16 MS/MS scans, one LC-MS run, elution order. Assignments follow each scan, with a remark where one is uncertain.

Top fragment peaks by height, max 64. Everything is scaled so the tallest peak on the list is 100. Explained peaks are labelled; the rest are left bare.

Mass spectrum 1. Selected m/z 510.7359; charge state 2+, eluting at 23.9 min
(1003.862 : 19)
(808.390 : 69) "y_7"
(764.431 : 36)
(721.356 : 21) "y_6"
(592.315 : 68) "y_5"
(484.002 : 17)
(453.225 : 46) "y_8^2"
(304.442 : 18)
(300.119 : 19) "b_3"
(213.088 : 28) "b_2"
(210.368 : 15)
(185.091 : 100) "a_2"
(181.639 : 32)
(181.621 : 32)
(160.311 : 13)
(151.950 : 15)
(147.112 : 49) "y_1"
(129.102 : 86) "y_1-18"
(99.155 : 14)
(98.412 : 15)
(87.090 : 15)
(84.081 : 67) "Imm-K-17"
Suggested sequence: DPSESMQVK
Conf.: confident, 99%
Intensity explained: 70%

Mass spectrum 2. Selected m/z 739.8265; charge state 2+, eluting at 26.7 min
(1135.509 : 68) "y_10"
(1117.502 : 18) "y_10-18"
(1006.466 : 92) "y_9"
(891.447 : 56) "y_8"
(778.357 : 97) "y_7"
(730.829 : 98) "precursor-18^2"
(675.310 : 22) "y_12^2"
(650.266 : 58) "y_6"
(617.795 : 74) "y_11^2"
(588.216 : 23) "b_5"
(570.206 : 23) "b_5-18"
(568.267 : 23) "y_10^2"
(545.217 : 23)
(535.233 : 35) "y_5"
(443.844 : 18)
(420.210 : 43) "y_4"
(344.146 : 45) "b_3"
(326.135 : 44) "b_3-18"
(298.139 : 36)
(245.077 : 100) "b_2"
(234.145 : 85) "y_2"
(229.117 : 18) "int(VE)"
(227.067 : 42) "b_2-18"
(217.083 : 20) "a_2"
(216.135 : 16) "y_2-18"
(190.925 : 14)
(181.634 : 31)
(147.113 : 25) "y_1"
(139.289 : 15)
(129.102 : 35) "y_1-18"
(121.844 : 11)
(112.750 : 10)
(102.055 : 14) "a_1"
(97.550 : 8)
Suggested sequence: EDVEDIKDDGESK
Conf.: confident, 99%
Intensity explained: 88%

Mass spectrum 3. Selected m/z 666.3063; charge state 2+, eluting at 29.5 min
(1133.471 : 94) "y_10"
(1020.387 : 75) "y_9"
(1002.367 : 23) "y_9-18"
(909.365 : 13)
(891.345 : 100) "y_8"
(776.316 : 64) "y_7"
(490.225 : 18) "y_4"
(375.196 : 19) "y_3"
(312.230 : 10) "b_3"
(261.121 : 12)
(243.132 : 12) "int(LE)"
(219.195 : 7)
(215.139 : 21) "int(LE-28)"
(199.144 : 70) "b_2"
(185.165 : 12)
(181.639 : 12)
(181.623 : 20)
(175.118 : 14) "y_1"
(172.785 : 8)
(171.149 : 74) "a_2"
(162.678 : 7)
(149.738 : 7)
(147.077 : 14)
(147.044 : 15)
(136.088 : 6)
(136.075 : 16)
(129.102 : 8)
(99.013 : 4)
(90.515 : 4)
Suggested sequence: VVLEDGNDDAER
Conf.: confident, 99%
Intensity explained: 78%

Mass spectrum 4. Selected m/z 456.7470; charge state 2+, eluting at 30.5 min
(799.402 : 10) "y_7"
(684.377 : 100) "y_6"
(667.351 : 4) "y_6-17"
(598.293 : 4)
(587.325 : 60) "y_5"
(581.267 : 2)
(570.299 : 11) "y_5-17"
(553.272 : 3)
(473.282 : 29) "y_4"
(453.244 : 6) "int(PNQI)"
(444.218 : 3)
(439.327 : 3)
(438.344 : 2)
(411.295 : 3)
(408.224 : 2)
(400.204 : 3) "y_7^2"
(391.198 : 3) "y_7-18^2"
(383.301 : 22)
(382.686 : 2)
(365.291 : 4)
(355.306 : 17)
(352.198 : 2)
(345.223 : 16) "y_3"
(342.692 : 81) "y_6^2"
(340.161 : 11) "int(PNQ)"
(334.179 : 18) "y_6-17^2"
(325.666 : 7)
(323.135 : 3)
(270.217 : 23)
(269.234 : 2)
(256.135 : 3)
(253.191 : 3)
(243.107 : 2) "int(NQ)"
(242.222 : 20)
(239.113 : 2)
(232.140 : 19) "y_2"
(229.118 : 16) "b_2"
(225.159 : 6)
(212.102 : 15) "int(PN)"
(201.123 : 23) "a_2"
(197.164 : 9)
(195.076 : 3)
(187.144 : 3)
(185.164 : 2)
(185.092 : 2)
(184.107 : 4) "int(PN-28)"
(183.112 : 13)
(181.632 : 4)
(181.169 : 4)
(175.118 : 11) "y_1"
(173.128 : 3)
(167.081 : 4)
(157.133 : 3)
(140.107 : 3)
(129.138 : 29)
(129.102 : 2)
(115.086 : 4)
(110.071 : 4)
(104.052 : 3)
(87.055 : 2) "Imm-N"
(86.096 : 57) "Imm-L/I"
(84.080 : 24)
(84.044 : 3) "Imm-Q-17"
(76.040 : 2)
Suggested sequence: IDPNQIGR
Conf.: confident, 99%
Intensity explained: 66%

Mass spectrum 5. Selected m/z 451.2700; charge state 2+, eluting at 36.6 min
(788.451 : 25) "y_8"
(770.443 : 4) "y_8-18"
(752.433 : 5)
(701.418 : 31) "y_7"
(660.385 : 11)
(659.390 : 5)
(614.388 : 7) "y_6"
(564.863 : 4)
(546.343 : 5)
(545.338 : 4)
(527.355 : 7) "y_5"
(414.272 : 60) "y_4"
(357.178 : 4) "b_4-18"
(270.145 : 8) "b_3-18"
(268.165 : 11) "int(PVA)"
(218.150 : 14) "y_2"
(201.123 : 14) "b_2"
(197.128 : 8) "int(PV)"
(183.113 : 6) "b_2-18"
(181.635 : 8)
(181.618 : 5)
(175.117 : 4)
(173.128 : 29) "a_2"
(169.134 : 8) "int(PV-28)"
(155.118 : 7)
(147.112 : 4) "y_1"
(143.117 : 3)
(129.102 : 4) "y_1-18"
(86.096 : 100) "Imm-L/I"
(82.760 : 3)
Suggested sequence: LSSSLPVAK
Conf.: confident, 99%
Intensity explained: 84%

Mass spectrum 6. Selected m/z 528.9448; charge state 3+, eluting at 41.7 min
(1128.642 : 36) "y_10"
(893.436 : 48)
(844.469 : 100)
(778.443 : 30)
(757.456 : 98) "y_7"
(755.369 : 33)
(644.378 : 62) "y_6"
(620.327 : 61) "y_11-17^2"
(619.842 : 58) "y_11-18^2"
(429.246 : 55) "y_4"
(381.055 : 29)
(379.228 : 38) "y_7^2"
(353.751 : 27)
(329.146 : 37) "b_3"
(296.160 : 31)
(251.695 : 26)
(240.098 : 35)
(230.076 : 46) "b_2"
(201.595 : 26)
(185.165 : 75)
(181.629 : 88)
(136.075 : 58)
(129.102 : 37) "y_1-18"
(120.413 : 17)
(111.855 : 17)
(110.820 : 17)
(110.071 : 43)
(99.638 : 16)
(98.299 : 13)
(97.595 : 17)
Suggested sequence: NDVQEEILSKPQGK
Conf.: fairly confident, 90%
Intensity explained: 41%

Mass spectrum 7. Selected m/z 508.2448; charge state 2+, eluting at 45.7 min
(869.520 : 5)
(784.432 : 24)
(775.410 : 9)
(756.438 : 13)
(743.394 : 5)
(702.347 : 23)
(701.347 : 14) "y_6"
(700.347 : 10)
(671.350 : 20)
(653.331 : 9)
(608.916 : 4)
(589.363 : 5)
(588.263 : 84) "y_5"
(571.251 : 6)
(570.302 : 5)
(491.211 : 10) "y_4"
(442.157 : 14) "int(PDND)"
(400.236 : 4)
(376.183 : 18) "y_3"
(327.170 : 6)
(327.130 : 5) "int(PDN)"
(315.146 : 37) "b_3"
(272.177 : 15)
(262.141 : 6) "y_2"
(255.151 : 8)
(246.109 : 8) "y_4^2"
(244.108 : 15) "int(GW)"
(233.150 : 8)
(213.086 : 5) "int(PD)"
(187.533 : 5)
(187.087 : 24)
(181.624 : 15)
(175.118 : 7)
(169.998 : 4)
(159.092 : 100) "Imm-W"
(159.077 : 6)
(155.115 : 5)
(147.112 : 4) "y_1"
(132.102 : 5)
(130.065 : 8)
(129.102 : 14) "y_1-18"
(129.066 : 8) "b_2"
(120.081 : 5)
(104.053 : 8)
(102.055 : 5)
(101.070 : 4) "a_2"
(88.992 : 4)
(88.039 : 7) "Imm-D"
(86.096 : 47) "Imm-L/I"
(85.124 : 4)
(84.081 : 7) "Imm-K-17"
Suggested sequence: AGWLPDNDK
Conf.: confident, 99%
Intensity explained: 59%

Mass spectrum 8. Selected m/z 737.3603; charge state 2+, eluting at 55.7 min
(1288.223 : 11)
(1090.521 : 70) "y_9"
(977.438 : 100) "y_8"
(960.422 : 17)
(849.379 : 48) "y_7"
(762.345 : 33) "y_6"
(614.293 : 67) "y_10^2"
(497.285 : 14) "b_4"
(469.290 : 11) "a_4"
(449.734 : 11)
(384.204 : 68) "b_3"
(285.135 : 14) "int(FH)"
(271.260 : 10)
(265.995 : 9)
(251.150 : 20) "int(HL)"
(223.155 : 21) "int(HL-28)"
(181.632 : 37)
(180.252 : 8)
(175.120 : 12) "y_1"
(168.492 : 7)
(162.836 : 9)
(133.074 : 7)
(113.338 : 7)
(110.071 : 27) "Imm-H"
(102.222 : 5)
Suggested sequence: VFHLQSPTEMER
Conf.: confident, 99%
Intensity explained: 78%

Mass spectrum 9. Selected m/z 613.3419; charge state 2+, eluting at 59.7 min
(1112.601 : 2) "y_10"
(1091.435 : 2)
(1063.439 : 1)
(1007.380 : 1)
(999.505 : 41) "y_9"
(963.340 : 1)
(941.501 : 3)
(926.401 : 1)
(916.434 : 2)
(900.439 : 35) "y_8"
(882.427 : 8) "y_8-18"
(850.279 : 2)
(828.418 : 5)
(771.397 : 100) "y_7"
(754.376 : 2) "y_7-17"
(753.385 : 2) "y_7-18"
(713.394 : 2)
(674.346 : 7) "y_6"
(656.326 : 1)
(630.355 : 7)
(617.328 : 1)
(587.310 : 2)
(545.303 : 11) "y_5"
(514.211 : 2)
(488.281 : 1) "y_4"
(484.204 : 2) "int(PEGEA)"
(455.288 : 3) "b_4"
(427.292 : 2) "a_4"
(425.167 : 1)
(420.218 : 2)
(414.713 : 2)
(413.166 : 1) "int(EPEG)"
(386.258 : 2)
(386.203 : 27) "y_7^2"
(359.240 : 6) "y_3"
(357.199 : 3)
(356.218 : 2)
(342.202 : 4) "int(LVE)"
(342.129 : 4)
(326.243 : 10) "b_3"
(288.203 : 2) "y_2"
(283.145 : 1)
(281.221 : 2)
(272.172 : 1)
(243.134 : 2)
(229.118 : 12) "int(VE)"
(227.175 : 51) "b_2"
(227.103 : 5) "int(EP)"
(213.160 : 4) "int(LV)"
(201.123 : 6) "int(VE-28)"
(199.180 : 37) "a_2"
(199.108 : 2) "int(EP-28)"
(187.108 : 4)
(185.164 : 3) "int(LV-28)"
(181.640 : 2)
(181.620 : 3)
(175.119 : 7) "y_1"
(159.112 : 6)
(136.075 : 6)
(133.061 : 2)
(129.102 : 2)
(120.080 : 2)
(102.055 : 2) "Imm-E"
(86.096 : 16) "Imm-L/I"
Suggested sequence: LLVEPEGEAIR
Conf.: confident, 99%
Intensity explained: 83%

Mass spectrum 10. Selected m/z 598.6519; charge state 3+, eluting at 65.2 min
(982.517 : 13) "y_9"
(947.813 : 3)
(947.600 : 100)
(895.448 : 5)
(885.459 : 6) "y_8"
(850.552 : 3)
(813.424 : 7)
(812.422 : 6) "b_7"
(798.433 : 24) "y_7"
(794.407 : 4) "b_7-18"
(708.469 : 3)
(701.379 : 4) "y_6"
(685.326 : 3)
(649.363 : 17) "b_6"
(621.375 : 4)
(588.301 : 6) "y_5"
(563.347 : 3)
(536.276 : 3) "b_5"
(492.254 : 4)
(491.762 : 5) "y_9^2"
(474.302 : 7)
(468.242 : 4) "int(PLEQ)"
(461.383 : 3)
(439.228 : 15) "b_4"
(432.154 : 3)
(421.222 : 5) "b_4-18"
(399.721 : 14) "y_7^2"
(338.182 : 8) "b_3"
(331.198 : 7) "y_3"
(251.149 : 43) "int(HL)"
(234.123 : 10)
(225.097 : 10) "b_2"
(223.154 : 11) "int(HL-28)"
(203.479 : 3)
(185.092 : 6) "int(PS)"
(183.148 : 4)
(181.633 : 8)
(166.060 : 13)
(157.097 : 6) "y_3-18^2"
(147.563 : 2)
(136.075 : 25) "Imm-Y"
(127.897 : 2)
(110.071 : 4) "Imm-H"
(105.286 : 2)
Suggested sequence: SHLTPIYPSPLEQPSK
Conf.: confident, 99%
Intensity explained: 56%

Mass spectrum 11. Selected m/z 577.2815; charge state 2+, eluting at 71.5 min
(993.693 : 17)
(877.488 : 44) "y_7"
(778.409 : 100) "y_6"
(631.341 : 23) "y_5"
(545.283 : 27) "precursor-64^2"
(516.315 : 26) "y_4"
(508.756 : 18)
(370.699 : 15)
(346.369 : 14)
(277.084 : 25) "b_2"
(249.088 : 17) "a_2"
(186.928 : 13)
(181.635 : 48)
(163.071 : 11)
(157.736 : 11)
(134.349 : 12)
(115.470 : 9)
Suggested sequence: M(ox)EVFDEVLR
Conf.: confident, 99%
Intensity explained: 61%

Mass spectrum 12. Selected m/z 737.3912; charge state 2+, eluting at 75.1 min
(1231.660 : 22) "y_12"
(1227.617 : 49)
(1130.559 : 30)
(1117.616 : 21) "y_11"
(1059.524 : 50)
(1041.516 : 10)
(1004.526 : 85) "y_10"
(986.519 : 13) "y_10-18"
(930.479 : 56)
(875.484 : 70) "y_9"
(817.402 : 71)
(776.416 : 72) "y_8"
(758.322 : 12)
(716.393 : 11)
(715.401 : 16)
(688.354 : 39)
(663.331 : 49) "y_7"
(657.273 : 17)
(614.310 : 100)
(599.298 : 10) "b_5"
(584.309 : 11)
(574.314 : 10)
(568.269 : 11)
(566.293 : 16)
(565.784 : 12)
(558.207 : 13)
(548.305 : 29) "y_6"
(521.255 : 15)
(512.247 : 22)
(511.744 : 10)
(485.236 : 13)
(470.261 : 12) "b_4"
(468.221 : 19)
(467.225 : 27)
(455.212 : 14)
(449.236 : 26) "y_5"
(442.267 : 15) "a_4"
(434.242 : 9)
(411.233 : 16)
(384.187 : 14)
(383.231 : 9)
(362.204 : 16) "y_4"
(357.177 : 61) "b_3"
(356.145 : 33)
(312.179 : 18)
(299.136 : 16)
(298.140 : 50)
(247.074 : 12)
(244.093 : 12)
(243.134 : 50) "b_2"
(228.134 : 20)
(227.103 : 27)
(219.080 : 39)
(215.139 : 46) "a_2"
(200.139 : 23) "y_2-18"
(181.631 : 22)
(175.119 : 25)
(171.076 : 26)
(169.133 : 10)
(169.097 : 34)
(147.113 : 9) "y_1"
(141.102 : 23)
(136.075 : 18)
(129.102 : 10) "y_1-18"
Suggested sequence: LENLEVIDVSGSAK
Conf.: confident, 99%
Intensity explained: 37%

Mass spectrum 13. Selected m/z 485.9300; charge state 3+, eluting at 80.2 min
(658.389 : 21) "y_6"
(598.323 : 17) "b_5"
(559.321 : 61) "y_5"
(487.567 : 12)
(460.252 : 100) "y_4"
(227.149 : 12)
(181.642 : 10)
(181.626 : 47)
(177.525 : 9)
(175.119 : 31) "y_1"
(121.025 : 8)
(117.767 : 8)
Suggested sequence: VQQELAEVVGLDR
Conf.: fairly confident, 90%
Intensity explained: 69%

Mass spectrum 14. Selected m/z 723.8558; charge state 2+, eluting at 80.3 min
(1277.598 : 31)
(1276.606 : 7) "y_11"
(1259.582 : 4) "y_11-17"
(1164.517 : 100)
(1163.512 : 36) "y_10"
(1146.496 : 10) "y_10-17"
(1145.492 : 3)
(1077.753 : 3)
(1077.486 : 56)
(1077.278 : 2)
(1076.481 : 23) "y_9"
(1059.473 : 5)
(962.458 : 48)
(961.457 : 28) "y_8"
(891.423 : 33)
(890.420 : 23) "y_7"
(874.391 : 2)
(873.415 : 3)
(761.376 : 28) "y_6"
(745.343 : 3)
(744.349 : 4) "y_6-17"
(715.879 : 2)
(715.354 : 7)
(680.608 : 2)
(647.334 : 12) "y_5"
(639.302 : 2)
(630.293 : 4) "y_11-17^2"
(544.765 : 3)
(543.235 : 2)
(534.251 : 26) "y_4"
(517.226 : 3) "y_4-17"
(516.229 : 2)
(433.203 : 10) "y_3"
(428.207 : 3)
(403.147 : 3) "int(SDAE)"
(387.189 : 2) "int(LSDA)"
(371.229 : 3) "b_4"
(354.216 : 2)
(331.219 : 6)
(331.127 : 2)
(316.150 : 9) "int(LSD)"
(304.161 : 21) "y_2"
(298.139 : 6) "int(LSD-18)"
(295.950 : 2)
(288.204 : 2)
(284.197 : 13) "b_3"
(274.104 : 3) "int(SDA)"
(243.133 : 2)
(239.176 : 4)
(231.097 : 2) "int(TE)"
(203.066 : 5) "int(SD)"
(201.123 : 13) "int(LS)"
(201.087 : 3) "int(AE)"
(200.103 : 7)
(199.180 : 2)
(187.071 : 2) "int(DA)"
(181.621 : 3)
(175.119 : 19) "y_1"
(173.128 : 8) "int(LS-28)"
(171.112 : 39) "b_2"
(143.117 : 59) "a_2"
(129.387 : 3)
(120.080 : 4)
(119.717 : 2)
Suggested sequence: GILSDAENLTEER
Conf.: confident, 99%
Intensity explained: 55%

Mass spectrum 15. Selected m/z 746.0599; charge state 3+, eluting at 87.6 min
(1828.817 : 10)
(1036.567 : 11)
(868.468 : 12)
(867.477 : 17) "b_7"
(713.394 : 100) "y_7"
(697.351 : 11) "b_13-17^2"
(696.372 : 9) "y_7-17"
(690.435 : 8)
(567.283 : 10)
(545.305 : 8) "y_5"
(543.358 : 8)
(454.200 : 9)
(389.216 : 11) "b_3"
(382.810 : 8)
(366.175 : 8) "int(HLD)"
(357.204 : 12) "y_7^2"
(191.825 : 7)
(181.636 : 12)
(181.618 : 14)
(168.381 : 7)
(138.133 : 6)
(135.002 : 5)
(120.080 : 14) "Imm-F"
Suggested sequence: FLQLHLDPASSNSLPANGNIK
Conf.: tentative, 60%

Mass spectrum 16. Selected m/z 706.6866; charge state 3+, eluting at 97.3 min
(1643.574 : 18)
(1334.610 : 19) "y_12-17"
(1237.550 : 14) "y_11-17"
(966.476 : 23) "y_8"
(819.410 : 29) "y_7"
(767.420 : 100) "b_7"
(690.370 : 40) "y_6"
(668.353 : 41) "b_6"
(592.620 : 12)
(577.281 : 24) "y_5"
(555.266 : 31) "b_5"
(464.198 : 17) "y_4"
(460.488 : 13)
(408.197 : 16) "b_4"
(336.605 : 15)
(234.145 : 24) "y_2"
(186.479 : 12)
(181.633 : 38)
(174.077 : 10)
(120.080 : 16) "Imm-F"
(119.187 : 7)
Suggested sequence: GNVHFIVPSSNFELLDDSK
Conf.: confident, 99%
Intensity explained: 76%

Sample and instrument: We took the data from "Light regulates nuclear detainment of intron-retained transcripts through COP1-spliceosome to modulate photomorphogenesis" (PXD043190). This sample is of Arabidopsis thaliana origin. Conditions of this sample: genotype: DCS2 overexpression (YFP tag); treatment: immunoprecipitation bait DCS2 (YFP tag). Proteolysis: trypsin. The fragmentation method was HCD, and the measurements were made on Orbitrap Fusion.